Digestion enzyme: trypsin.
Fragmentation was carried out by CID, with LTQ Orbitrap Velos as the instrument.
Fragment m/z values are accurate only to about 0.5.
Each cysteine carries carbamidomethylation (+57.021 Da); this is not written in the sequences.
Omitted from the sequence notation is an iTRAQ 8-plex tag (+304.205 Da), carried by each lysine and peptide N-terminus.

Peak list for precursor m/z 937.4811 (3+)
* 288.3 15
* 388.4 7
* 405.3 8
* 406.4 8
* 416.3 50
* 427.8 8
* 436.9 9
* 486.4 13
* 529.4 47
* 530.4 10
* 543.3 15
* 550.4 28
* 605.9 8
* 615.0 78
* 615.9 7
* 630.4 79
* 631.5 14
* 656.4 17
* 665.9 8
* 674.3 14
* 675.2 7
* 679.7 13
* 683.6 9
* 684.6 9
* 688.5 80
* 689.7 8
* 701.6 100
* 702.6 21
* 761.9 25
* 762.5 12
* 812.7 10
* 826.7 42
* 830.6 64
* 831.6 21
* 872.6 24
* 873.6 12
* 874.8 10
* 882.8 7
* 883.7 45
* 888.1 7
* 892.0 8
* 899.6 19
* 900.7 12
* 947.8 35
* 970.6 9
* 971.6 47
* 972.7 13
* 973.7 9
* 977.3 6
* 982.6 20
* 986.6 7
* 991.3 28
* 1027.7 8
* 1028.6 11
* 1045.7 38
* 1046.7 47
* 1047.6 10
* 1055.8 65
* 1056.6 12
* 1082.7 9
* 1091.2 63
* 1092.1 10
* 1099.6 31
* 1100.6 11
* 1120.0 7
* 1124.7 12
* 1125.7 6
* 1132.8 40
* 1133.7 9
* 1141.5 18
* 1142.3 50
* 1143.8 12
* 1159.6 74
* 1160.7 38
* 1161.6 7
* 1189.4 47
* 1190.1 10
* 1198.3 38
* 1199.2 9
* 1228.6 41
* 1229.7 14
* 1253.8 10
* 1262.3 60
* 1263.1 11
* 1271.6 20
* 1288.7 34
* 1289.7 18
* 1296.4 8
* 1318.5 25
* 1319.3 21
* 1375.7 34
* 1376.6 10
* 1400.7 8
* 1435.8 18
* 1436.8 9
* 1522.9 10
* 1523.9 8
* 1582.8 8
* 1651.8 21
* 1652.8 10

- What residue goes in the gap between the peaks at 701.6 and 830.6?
  The gap amounts to 129.0; the matching residue is glutamate (E) at residue mass 129.0.

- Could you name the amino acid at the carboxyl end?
  Arginine, written R.

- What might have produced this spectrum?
    THLSEVQEFFENQSEATLQLR [99%]

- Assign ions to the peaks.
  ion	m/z
y(2)	288.3
b(1)	406.4
y(3)	416.3
b(5) 2+	436.9
b(6) 2+	486.4
y(4)	529.4
y(4) 13C	530.4
b(2)	543.3
b(7) 2+	550.4
b(8) 2+	615.0
y(5)	630.4
y(5) 13C	631.5
b(3)	656.4
y(6)-H2O	683.6
b(9) 2+	688.5
y(6)	701.6
y(6) 13C	702.6
b(10) 2+	761.9
b(11) 2+	826.7
y(7)	830.6
y(7) 13C	831.6
b(5)	872.6
b(5) 13C	873.6
b(12) 2+	883.7
y(8)-H2O	899.6
y(8)-H2O 13C	900.7
b(13) 2+	947.8
b(6)	971.6
b(6) 13C	972.7
b(14) 2+	991.3
y(9)-H2O	1027.7
y(9)	1045.7
b(15)-H2O 2+	1046.7
b(15) 2+	1055.8
b(16) 2+	1091.2
b(7)	1099.6
b(7) 13C	1100.6
b(17)-H2O 2+	1132.8
b(17) 2+	1141.5
y(10)	1159.6
y(10) 13C	1160.7
b(18)-H2O 2+	1189.4
b(18) 2+	1198.3
b(8)	1228.6
b(8) 13C	1229.7
b(19) 2+	1262.3
y(11)	1288.7
y(11) 13C	1289.7
b(9)	1375.7
b(9) 13C	1376.6
y(12)	1435.8
y(12) 13C	1436.8
b(10)	1522.9
b(10) 13C	1523.9
y(13)	1582.8
b(11)	1651.8
b(11) 13C	1652.8